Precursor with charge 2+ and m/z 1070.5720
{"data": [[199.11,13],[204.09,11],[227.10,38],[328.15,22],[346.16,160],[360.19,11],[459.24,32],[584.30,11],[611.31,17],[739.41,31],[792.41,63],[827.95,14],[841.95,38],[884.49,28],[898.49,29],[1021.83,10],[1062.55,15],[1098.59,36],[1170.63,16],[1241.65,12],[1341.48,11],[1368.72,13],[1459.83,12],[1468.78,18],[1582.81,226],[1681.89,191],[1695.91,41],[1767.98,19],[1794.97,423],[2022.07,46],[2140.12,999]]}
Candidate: [-17.0265]-QTERLKPYVAAQVDVLPET
Certainty: strong, 90%
Runners-up: none close
Calculated monoisotopic mass: 2139.1212 Da | Mass error: +3.9 ppm | Backbone bonds with an ion: 7 of 18 | Precursor neutral mass: 2139.129 Da
Annotation: 2140.12 = precursor; 1794.97 = b(16); 1582.81 = b(14); 1681.89 = b(15); 346.16 = y(3); 227.10 = int. PE; 1098.59 = b(9); 459.24 = y(4); 739.41 = b(6); 328.15 = y(3)-H2O; 611.31 = b(5); 1368.72 = b(12); 199.11 = int. PE-CO; 360.19 = int. PYV

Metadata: Organism of origin: Bos taurus. Take into account that no protease digestion was applied to these peptides.